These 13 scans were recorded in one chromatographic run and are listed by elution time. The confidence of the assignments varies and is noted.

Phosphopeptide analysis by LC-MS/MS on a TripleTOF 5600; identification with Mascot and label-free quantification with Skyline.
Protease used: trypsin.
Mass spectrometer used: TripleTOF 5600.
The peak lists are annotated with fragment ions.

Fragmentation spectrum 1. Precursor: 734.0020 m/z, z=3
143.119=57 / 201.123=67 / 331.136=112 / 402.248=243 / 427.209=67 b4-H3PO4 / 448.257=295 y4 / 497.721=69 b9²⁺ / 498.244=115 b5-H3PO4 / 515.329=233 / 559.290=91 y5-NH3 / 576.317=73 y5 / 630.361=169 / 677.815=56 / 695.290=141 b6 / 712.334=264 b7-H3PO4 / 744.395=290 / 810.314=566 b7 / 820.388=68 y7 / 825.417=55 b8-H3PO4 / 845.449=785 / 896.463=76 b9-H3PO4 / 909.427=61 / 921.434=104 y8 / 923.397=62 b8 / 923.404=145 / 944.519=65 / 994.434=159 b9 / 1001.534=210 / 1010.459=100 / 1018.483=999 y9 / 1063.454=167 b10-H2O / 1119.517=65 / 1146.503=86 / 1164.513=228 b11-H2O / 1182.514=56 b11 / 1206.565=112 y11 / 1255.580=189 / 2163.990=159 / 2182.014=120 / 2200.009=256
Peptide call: RSNS[Phospho]AVDIASTPTEDQPGFK
Match probability: 0.55
Alternative assignments: RS[Phospho]NSAVDIASTPTEDQPGFK (0.40)
The fragments leave the site open.
Precursor neutral mass: 2198.984 Da
Likely interfering peptide: AVC[Carbamidomethyl]VVHNETSTGVTNDIGAVR (3+), giving y4 (402.248); y5 (515.329); y6 (630.361); y7 (744.395); y8 (845.449); b8 (909.427); y9 (944.519); y10 (1001.534); b12 (1255.580)

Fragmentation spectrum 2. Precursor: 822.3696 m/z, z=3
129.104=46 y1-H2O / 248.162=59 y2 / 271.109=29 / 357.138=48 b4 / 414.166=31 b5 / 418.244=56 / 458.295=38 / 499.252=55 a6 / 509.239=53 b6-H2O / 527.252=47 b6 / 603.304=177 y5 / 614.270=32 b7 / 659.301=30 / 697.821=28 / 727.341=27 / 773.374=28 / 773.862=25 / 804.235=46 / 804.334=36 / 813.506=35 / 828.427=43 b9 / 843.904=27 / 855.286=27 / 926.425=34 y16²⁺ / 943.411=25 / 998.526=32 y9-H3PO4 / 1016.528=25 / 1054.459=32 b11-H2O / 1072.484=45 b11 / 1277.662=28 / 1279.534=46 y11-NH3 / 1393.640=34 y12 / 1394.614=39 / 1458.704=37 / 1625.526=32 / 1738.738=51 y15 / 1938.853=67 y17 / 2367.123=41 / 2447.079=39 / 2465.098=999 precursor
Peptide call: SPGDGLSLTDEPAETS[Phospho]PKPEETK
Match probability: 0.75
Alternative assignments: SPGDGLSLTDEPAET[Phospho]SPKPEETK (0.10)
The fragments leave the site open.
Precursor neutral mass: 2464.087 Da

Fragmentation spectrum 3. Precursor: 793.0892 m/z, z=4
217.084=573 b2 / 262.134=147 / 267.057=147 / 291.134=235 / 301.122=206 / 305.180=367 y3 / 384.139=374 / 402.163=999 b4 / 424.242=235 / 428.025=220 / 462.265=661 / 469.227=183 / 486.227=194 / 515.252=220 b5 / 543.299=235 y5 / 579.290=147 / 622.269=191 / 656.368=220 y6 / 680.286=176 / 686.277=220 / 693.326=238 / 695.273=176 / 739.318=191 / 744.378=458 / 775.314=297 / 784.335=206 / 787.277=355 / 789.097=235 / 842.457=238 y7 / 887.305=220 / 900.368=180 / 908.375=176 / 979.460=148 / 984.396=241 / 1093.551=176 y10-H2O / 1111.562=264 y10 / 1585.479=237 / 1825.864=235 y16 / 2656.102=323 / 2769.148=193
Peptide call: TDGQIANAGSM[Oxidation]S[Phospho]DPEHVDHPGDWLTHTGK
Match probability: 0.50
Alternative assignments: TDGQIANAGS[Phospho]M[Oxidation]SDPEHVDHPGDWLTHTGK (0.40)
The fragments leave the site open.
Precursor neutral mass: 3168.328 Da

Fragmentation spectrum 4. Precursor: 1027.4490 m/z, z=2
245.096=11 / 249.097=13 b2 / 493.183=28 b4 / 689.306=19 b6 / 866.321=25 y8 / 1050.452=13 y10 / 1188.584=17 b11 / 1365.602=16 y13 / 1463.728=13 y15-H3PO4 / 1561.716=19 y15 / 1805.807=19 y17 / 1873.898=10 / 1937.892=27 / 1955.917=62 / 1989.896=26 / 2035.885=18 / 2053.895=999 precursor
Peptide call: [Gln->pyro-Glu]-QHPM[Oxidation]PVSVEAIGSSSS[Phospho]SFK
Match probability: 0.20
Alternative assignments: [Gln->pyro-Glu]-QHPM[Oxidation]PVSVEAIGSSSSS[Phospho]FK (0.20); [Gln->pyro-Glu]-QHPM[Oxidation]PVSVEAIGSSS[Phospho]SSFK (0.15); [Gln->pyro-Glu]-QHPM[Oxidation]PVSVEAIGSS[Phospho]SSSFK (0.15); anything else (0.30)
The fragments leave the site open.
Precursor neutral mass: 2052.883 Da

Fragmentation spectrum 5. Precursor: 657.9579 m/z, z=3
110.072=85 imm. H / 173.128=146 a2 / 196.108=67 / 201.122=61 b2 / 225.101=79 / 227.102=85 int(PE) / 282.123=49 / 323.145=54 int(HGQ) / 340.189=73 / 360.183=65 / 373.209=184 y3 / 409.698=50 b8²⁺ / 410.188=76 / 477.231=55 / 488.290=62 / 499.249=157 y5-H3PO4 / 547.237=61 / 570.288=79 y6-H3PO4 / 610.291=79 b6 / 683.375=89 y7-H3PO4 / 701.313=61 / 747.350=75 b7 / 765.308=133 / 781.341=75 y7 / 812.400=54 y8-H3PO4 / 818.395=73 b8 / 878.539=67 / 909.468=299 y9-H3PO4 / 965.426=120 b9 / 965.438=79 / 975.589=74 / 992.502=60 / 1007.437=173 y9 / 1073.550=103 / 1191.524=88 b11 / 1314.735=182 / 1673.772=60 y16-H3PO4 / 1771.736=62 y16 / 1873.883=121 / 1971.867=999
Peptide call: TVSHGQHAM[Oxidation]PELAGS[Phospho]PEK
Match probability: 0.99
Precursor neutral mass: 1970.852 Da

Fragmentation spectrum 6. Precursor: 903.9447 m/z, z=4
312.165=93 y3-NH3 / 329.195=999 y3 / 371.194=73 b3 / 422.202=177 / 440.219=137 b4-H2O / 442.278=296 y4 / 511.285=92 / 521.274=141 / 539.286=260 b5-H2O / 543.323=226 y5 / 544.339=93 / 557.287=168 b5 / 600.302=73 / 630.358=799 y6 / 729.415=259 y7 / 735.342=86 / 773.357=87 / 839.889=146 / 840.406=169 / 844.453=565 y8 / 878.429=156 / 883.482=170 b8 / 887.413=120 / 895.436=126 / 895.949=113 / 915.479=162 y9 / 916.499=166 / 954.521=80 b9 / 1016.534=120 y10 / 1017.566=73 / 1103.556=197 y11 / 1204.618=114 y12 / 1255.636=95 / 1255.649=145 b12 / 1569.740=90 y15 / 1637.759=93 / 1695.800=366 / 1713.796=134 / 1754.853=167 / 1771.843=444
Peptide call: ELQSVVNLATEALAGTGM[Oxidation]ELSDYTSTADVSTLPGR
Match probability: 0.90
Precursor neutral mass: 3611.750 Da

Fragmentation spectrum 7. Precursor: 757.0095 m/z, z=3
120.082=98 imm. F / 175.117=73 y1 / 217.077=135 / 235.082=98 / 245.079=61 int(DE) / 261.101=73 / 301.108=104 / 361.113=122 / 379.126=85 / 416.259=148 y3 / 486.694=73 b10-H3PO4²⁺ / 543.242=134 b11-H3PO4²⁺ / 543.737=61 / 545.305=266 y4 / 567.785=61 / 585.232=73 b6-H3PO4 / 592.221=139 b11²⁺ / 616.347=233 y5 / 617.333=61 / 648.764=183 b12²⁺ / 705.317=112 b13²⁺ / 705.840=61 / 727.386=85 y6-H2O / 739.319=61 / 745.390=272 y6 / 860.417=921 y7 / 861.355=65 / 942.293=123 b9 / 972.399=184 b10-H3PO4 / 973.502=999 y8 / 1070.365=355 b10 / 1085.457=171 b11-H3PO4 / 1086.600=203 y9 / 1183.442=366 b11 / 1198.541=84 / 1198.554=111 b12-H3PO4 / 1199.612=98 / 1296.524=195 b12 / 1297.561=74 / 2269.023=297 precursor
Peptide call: SFS[Phospho]SHGSGDQLIIDEAELQR
Match probability: 0.35
Alternative assignments: SFSS[Phospho]HGSGDQLIIDEAELQR (0.35); S[Phospho]FSSHGSGDQLIIDEAELQR (0.15); SFSSHGS[Phospho]GDQLIIDEAELQR (0.10)
The fragments leave the site open.
Precursor neutral mass: 2268.007 Da

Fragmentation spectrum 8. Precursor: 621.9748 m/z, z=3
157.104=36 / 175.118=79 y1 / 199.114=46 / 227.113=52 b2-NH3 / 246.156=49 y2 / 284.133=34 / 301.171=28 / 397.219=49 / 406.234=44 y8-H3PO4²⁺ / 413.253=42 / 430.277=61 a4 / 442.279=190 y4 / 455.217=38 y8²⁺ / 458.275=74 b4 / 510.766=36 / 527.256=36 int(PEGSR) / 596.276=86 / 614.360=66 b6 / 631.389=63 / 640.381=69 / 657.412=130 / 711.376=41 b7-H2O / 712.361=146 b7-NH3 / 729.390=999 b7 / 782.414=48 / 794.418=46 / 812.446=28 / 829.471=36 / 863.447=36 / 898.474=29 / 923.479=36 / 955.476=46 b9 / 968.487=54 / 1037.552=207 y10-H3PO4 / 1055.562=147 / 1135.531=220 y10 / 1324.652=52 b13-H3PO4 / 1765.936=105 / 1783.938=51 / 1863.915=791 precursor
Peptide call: RSTLVGDPEGSRS[Phospho]PVAR
Match probability: 0.80
Alternative assignments: RSTLVGDPEGS[Phospho]RSPVAR (0.10)
The fragments leave the site open.
Precursor neutral mass: 1862.903 Da

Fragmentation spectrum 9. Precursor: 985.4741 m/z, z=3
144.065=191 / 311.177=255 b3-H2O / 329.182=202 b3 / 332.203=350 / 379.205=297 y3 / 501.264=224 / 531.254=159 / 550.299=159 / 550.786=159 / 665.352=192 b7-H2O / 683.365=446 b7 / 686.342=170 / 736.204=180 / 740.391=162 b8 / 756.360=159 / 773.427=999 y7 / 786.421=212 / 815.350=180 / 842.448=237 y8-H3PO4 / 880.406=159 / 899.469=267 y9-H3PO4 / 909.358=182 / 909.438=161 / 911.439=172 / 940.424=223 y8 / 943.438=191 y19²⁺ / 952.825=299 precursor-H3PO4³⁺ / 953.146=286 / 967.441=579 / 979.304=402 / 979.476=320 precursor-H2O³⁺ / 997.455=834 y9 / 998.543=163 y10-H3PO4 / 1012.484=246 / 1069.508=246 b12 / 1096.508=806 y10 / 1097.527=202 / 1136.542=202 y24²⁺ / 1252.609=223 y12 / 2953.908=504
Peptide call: LSQPGSLGGNTGPGSSFGTGVVGS[Phospho]PPSIGFR
Match probability: 0.90
Precursor neutral mass: 2953.400 Da

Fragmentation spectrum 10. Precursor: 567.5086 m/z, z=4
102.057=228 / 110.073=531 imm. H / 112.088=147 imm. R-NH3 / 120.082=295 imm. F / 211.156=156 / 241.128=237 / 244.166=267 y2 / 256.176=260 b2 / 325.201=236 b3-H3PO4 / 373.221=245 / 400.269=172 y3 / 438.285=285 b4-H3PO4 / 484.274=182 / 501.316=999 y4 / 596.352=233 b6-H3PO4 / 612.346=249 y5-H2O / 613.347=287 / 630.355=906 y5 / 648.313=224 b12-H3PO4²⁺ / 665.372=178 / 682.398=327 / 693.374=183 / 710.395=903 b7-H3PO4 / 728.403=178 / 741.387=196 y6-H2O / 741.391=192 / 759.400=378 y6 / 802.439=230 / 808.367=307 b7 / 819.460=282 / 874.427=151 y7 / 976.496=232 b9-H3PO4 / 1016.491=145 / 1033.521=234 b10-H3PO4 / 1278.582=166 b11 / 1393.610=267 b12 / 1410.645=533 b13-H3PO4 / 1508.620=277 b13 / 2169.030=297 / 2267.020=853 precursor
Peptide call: RVS[Phospho]LTGNHEGFDDEETRPK
Match probability: 0.95
Precursor neutral mass: 2266.005 Da

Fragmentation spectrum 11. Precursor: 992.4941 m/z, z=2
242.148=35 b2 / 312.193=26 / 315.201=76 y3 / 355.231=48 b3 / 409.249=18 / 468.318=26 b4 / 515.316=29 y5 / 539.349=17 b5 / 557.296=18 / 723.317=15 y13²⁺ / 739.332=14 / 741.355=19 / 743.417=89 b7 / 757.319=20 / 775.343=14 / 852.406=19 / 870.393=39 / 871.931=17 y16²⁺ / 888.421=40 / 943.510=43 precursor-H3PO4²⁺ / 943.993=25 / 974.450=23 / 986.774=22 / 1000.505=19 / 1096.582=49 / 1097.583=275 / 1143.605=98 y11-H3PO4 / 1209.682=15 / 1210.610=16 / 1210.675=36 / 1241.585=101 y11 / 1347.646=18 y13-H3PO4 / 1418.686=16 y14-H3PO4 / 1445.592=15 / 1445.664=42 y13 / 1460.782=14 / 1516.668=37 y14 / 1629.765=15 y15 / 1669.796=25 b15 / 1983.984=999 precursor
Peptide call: LQLLAGM[Oxidation]PS[Phospho]GYLESLPAK
Match probability: 0.75
Alternative assignments: LQLLAGM[Oxidation]PSGYLES[Phospho]LPAK (0.10)
The fragments leave the site open.
Precursor neutral mass: 1982.974 Da

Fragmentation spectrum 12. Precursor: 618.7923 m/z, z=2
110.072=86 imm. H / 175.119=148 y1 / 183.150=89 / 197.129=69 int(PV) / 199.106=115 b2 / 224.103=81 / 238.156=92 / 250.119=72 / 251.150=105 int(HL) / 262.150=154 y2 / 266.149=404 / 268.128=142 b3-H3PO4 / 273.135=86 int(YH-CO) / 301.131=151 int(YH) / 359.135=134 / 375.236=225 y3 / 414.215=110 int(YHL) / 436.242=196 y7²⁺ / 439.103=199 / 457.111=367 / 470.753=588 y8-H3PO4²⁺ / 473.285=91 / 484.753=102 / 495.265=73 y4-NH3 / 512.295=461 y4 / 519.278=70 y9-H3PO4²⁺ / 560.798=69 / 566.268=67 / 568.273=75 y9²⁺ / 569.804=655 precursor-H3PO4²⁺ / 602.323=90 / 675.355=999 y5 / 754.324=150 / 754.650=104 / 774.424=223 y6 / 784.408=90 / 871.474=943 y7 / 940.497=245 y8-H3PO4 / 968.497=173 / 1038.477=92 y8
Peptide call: TPS[Phospho]PVYHLSR
Match probability: 0.99
Precursor neutral mass: 1235.570 Da

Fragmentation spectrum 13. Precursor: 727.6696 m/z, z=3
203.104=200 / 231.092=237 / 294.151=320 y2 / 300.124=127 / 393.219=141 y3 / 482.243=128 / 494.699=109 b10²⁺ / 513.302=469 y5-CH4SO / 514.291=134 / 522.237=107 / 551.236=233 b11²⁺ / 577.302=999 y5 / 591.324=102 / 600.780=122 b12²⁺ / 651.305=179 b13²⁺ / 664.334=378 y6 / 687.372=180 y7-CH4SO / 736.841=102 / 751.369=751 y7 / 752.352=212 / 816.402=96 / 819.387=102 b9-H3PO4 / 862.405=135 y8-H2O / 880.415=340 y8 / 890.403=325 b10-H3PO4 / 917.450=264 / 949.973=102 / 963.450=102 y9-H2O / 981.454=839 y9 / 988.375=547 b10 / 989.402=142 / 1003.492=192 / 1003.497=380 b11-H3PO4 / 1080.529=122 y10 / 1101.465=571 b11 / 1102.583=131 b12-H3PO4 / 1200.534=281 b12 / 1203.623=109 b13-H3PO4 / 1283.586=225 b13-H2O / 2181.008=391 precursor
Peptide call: NAGS[Phospho]THPTAALVTESSPSVM[Oxidation]K
Match probability: 0.40
Alternative assignments: NAGSTHPT[Phospho]AALVTESSPSVM[Oxidation]K (0.30); NAGST[Phospho]HPTAALVTESSPSVM[Oxidation]K (0.25)
The fragments leave the site open.
Precursor neutral mass: 2179.987 Da